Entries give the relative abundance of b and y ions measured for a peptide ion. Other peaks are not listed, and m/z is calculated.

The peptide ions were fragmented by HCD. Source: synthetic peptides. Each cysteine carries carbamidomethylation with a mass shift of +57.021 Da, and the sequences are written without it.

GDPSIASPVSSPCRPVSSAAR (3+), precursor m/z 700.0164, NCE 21
270.108;1 <b3>
357.140;6 <b4>
470.225;18 <b5>
541.262;18 <b6>
550.785;3 <y10++>
594.301;3 <y11++>
628.294;13 <b7>
637.817;3 <y12++>
735.878;48 <y14++>
779.394;52 <y15++>
814.912;100 <y16++>
871.454;14 <y17++>
914.970;10 <y18++>
963.497;6 <y19++>

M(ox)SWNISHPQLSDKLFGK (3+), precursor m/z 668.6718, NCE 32
147.113;59 <y1>
204.134;46 <y2>
235.075;61 <b2>
351.203;63 <y3>
421.154;28 <b3>
454.266;7 <y8++>
464.287;21 <y4>
518.295;6 <y9++>
535.197;11 <b4>
566.822;94 <y10++>
592.382;28 <y5>
635.351;38 <y11++>
648.281;6 <b5>
678.867;55 <y12++>
707.409;8 <y6>
735.409;44 <y13++>
792.431;93 <y14++>
794.441;31 <y7>
872.372;5 <b7>
885.470;58 <y15++>
907.525;31 <y8>
928.986;32 <y16++>
1035.583;8 <y9>
1132.636;100 <y10>
1269.695;9 <y11>
1356.727;9 <y12>

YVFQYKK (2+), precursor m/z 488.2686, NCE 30
147.113;6 <y1>
263.139;23 <b2>
275.208;9 <y2>
357.203;8 <y5++>
406.737;6 <y6++>
410.207;2 <b3>
438.271;15 <y3>
538.266;2 <b4>
566.330;8 <y4>
713.398;100 <y5>
812.466;20 <y6>

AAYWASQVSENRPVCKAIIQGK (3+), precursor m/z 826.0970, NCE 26
147.113;4 <y1>
306.145;21 <b3>
332.193;4 <y3>
445.277;4 <y4>
492.224;12 <b4>
563.261;10 <b5>
692.398;5 <y12++>
756.919;8 <y13++>
778.352;4 <b7>
800.435;27 <y14++>
849.970;28 <y15++>
877.420;4 <b8>
913.999;20 <y16++>
957.515;84 <y17++>
959.965;4 <b17++>
993.033;100 <y18++>
1086.073;56 <y19++>
1167.605;11 <y20++>

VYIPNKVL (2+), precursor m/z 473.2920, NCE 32
132.102;6 <y1>
263.139;100 <b2>
285.684;11 <y5++>
359.265;14 <y3>
376.223;4 <b3>
473.308;6 <y4>
570.361;67 <y5>
683.445;21 <y6>
715.414;2 <b6>
814.482;2 <b7>
846.508;2 <y7>

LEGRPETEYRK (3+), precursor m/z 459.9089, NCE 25
243.134;11 <b2>
348.687;2 <y5++>
466.277;4 <y3>
568.296;100 <y9++>
632.818;94 <y10++>
682.352;1 <b6>
696.367;1 <y5>

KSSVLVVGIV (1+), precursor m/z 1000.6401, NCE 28
216.134;2 <b2>
303.166;2 <b3>
402.235;9 <b4>
515.319;28 <b5>
599.413;3 <y6>
614.387;80 <b6>
713.456;100 <b7>
770.477;33 <b8>
883.561;95 <b9>

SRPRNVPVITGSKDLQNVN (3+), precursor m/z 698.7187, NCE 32
133.061;7 <y1>
232.129;3 <y2>
244.140;6 <b2>
249.151;3 <b4++>
306.172;5 <b5++>
346.172;2 <y3>
355.706;8 <b6++>
404.233;2 <b7++>
453.767;16 <b8++>
474.231;2 <y4>
510.309;28 <b9++>
560.833;18 <b10++>
589.344;19 <b11++>
611.337;8 <b5>
632.860;44 <b12++>
644.349;1 <y12++>
696.907;27 <b13++>
710.406;2 <b6>
754.421;100 <b14++>
810.963;26 <b15++>
874.992;44 <b16++>
926.008;2 <y17++>
932.013;17 <b17++>
981.548;2 <b18++>
1264.712;2 <b12>